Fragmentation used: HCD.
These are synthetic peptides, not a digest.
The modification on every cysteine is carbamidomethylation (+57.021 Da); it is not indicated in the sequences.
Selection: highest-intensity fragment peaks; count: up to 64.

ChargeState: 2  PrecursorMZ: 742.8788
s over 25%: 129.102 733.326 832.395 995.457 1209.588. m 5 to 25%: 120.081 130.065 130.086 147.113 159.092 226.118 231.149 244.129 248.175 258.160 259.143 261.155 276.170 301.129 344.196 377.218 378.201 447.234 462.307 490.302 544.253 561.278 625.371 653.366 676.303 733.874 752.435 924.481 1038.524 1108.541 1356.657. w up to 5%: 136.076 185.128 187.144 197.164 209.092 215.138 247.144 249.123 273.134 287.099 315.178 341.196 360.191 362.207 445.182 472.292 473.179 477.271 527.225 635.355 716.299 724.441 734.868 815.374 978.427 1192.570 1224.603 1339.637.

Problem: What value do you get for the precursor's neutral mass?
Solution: Multiplying (m/z − 1.00728) by 2 gives a neutral mass of 1483.743 Da.

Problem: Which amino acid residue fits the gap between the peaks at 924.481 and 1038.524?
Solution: Measured gap 114.043 versus residue mass 114.043: a match to asparagine (N).

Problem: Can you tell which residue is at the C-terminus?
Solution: It is lysine (K).

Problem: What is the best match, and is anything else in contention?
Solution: KFTLYVGDNWNK (0.99)

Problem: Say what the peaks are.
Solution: 120.08 imm. F | 129.10 y1-H2O | 130.09 y1-NH3 | 136.08 imm. Y | 147.11 y1 | 159.09 imm. W | 187.14 int TL-CO | 215.14 int TL | 244.13 y2-NH3 | 248.18 a2 | 249.12 int FT | 258.16 b2-H2O | 259.14 b2-NH3 | 261.16 y2 | 273.13 int NW-CO | 276.17 b2 | 287.10 int GDN | 301.13 int NW | 344.20 int FTL-H2O | 360.19 b3-NH3 | 362.21 int FTL | 377.22 b3 | 378.20 int TLY | 447.23 y3 | 462.31 a4 | 472.29 b4-H2O | 473.18 int GDNW | 477.27 int TLYV | 490.30 b4 | 544.25 y4-NH3 | 561.28 y4 | 625.37 a5 | 635.36 b5-H2O | 653.37 b5 | 676.30 y5 | 716.30 y6-NH3 | 724.44 a6 | 733.33 y6 | 733.87 parent-H2O++ | 752.44 b6 | 815.37 y7-NH3 | 832.40 y7 | 924.48 b8 | 978.43 y8-NH3 | 995.46 y8 | 1038.52 b9 | 1108.54 y9 | 1192.57 y10-NH3 | 1209.59 y10 | 1224.60 b10 | 1339.64 y11-NH3 | 1356.66 y11

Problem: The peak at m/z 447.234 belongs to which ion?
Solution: That peak, m/z 447.234, is y3: the last 3 residues (WNK), charge 1+.

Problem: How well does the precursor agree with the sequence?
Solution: The error is -2.0 ppm relative to the theoretical m/z of 742.8803.

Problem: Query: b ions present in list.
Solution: b2, b3, b4, b5, b6, b8, b9 and b10.

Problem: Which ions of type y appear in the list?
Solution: y1, y2, y3, y4, y5, y6, y7, y8, y9, y10 and y11.